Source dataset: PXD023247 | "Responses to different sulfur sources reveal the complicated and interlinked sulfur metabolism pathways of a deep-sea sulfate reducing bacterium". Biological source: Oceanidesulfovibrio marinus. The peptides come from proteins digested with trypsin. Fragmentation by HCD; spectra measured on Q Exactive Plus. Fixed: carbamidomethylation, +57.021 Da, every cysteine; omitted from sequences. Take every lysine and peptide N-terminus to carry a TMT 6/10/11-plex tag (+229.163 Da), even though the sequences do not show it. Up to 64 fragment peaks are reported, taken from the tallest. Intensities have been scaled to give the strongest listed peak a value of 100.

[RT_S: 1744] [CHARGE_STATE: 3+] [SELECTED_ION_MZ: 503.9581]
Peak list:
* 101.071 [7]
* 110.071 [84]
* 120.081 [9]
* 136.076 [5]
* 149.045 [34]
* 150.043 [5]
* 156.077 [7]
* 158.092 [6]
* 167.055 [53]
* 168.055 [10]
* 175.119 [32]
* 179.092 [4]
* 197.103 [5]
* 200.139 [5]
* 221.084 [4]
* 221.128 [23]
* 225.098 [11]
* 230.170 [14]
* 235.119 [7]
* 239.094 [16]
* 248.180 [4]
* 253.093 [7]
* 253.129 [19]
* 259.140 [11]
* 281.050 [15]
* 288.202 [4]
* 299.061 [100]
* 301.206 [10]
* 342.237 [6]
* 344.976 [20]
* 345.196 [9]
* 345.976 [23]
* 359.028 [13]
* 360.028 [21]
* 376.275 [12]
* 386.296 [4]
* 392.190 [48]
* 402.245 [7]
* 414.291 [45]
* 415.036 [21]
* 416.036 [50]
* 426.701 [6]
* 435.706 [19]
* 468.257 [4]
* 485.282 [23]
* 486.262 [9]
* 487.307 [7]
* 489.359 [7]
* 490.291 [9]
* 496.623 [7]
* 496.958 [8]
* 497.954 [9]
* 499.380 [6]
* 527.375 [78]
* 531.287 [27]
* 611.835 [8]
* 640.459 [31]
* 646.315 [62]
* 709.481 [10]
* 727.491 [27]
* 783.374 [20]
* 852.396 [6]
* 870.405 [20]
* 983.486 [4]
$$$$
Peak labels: y1+ +R (175.119), y2+ +I (288.202), y3+ +N (402.245), y4+ +E (531.287), y5+ +D (646.315), y6+ +H (783.374), y6++ (392.190), y7+ +S (870.405), y7++ (435.706), y8+ +L (983.486), b1+ +A (301.206), b2+ +L (414.291), b3+ +L (527.375), b4+ +L (640.459), b5+ +S (727.491), b7++ +HD (490.291), b9++ +EN (611.835), y1-NH3+ (158.092), y7-H2O+ (852.396), y7-H2O++ (426.701), b5-H2O+ (709.481), a2+ (386.296), a3+ (499.380), p-H2O+++ (497.954), internal-SH-CO (197.103), internal-SH (225.098), internal-HD (253.093), immonium H (110.071), whole tag (230.170)
Candidate: ALLLSHDENIR (near certain, 99%)
Formula: C63[13C]4H113N18[15N]O20
Calculated mass: 1508.8514 Da
Mass error: +0.7 ppm
Share of listed intensity explained: 52%
Cleavages seen: 10 of 10
Protein's organism: Oceanidesulfovibrio marinus
Neutral mass: 1508.852 Da
Cleavage: one end was not made by the enzyme